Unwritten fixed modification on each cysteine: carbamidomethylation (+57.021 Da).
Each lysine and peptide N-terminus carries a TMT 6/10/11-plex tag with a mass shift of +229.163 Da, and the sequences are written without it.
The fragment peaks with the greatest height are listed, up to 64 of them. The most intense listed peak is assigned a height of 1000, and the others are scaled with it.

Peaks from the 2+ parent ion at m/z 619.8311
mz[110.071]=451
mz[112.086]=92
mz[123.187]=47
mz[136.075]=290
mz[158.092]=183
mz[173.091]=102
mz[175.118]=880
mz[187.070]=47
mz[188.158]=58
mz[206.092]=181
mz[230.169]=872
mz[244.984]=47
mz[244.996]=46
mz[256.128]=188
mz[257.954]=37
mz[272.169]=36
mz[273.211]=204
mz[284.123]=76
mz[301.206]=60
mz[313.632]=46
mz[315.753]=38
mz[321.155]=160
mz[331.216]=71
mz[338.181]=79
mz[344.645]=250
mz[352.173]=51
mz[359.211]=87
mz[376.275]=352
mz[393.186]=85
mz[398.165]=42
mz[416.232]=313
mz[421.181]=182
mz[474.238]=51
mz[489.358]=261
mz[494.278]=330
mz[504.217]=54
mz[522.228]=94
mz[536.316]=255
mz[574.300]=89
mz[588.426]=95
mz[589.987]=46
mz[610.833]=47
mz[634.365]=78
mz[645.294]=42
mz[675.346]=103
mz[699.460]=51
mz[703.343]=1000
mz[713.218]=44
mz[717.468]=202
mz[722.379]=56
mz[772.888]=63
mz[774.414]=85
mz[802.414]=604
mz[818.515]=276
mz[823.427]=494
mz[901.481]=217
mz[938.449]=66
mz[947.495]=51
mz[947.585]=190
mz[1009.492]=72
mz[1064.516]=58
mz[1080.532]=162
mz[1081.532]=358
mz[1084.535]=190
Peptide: ADTGEVVYR - confident
Precursor mass error: -2.3 ppm
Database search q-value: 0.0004
Protein: Bardet-Biedl syndrome 2 protein homolog (CHLRE_06g257250v5, A0A2K3DMF6)
Organism: Chlamydomonas reinhardtii
Measured neutral mass: 1237.648 Da
Residues whose order the peaks leave open: none
Peak identities: {"immonium R-17": 112.086, "immonium Y": 136.075, "y1-17": 158.092, "y1": 175.118, "internal-GE": 187.070, "cleaved tag": 230.169, "a1": 273.211, "b1": 301.206, "y2-17": 321.155, "y2": 338.181, "b2": 416.232, "y4": 536.316, "b4": 574.300, "a5": 675.346, "b5": 703.343, "y6": 722.379, "a6": 774.414, "b6": 802.414, "y7": 823.427, "b7": 901.481, "y8": 938.449}

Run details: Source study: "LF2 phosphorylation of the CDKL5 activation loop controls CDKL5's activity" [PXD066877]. Material from Chlamydomonas reinhardtii was analysed. Sample conditions: method: TMT 6-plex, Q Exactive Plus. Protein cleavage by trypsin. Acquired with HCD fragmentation.